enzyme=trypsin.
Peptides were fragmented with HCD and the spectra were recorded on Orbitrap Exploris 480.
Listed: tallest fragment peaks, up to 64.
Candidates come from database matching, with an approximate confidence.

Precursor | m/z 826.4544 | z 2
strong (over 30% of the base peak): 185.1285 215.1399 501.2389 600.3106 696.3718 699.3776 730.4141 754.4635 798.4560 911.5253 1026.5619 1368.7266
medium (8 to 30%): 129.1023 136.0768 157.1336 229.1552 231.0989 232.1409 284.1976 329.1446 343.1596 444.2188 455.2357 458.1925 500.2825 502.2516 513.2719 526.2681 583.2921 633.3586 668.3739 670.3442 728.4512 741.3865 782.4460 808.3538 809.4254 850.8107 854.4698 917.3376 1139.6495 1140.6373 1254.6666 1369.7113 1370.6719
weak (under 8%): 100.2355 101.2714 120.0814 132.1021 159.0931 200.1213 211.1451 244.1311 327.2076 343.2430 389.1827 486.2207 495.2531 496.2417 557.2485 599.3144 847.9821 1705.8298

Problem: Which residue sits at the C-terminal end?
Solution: R, arginine.

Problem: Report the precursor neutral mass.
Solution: 1650.894 Da, found by subtracting 1.00728 from the m/z and multiplying the difference by 2.

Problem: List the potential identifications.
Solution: ALVNDLDLVVVGPDGR
Match confidence: 99%

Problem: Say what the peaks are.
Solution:
157.1336: a2
185.1285: b2
232.1409: y2
284.1976: b3
329.1446: int(VND)
343.1596: int(NDL)
444.2188: y4
458.1925: int(NDLD)
495.2531: b5-H2O
496.2417: b5-NH3
501.2389: y5
513.2719: b5
583.2921: y6-NH3
600.3106: y6
699.3776: y7
741.3865: b7
798.4560: y8
854.4698: b8
911.5253: y9
1026.5619: y10
1139.6495: y11
1254.6666: y12
1368.7266: y13

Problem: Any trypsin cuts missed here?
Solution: No, none.

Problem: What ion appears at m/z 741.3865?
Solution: Peak at m/z 741.3865, assigned b7: the first 7 residues (ALVNDLD), charge 1+.